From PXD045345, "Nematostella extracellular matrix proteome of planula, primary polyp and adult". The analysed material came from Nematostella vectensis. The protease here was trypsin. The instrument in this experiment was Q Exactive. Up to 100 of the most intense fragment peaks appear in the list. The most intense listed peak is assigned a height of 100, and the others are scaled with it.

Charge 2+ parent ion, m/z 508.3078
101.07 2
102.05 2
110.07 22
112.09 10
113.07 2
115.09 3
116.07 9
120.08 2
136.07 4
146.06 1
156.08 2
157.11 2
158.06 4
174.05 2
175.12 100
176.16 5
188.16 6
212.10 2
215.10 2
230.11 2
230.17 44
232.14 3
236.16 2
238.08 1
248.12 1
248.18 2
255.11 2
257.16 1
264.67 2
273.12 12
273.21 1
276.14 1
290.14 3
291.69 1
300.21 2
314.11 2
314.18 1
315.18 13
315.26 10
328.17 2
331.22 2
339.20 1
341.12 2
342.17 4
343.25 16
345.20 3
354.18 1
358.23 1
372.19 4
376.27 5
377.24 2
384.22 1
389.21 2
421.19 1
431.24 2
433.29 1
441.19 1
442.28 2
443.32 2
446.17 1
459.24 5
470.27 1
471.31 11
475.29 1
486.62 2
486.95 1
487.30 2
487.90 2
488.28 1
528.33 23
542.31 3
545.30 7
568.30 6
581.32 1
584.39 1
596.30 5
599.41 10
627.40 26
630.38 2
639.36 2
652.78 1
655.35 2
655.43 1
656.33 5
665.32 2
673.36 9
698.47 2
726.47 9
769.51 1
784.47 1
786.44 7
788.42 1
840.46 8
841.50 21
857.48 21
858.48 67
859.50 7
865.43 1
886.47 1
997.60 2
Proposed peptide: [TMT6plex]-LQGVVDR - near certain
Mods: a TMT 6/10/11-plex tag on the N-terminus
Theoretical neutral mass: 1014.6025 Da
Precursor error: -1.4 ppm
Matched intensity: 54%
Bonds covered: 6 of 6
Protein: FAM69 protein-kinase domain-containing protein (NEMVEDRAFT_v1g191663, A7SNF2)
Residues: 155-161
Organism: Nematostella vectensis
Stretches of unproven order: none
Annotated peaks: 175.12 y(1), 290.14 y(2), 389.21 y(3), 488.28 y(4), 545.30 y(5), 673.36 y(6), 343.25 b(1), 471.31 b(2), 528.33 b(3), 627.40 b(4), 726.47 b(5), 841.50 b(6), 157.11 y(1)-H2O, 273.12 y(2)-NH3, 372.19 y(3)-NH3, 470.27 y(4)-H2O, 655.35 y(6)-H2O, 656.33 y(6)-NH3, 315.26 a(1), 443.32 a(2), 599.41 a(4), 698.47 a(5), 215.10 int VD, 384.22 int QGVV, 101.07 imm Q, 112.09 imm R-NH3, 230.17 cleaved tag